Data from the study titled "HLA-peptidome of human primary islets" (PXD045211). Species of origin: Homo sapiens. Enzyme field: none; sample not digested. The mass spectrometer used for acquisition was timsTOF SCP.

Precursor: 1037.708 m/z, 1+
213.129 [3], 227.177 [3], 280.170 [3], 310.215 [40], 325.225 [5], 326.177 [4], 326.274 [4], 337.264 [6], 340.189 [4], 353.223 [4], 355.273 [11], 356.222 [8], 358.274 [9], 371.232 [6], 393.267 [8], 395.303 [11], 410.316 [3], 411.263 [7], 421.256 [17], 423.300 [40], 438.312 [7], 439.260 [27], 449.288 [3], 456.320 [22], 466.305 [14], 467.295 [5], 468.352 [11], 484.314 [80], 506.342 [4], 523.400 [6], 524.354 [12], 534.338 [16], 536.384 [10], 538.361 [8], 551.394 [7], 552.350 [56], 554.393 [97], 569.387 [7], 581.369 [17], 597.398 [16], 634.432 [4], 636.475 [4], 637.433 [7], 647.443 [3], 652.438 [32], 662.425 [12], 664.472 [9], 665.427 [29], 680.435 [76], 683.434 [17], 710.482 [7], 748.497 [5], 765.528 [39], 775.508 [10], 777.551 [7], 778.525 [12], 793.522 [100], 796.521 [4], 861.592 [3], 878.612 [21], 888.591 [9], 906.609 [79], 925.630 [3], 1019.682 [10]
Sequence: KLLEPVLLL (confidence 99%)
Chemical formula: C51H92N10O12
Calculated monoisotopic mass: 1036.6896 Da
Matched intensity: 73%
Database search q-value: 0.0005
Observed mass: 1036.701 Da
Residues whose order the peaks leave open: K1-L2
What each peak is: 227.177 y(2)-H2O, 310.215 internal-PVL, 326.177 internal-EPV, 340.189 internal-LEP, 355.273 b(3), 356.222 internal-LLE, 358.274 y(3), 423.300 internal-PVLL, 439.260 internal-LEPV, 456.320 a(4), 466.305 b(4)-H2O, 467.295 b(4)-NH3, 484.314 b(4), 554.393 y(5), 581.369 b(5), 652.438 a(6), 662.425 b(6)-H2O, 665.427 y(6)-H2O, 680.435 b(6), 683.434 y(6), 765.528 a(7), 775.508 b(7)-H2O, 793.522 b(7), 796.521 y(7), 878.612 a(8), 888.591 b(8)-H2O, 906.609 b(8), 1019.682 precursor-H2O